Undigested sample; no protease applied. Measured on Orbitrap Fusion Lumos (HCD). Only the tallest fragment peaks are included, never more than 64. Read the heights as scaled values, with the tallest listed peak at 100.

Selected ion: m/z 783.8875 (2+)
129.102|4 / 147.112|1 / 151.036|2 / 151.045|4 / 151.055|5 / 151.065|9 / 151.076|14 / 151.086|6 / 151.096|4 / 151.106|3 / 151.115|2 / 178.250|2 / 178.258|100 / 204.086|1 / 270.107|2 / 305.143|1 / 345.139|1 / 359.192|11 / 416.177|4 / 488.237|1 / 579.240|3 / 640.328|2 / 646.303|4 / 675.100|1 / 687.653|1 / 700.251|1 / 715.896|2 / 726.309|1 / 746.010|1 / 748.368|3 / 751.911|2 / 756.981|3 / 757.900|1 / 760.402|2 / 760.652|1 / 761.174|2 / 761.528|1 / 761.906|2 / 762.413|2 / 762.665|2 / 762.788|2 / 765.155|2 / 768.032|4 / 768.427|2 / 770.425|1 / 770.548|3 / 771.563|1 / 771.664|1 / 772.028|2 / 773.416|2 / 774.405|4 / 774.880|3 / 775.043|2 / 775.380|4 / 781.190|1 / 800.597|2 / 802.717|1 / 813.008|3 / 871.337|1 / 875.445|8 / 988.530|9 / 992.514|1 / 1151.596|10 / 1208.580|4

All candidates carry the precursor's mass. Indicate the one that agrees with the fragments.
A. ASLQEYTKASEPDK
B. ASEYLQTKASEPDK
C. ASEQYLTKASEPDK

ASEQYLTKASEPDK, candidate C.

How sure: 0.99
Peak labels:
y(1) +K: 147.11
y(3) +PD: 359.19
y(4) +E: 488.24
y(6) +AS: 646.30
y(7) +K: 774.41
y(8) +T: 875.45
y(9) +L: 988.53
y(10) +Y: 1151.60
y(11) 2+ +Q: 640.33
y(13) 2+ +SE: 748.37
b(4): 416.18
b(5) +Y: 579.24
b(9): 992.51
b(11) +SE: 1208.58
y(1)-H2O: 129.10
b(3)-H2O: 270.11
precursor-H2O 2+: 774.88
precursor-NH3 2+: 775.38
internal SEQ: 345.14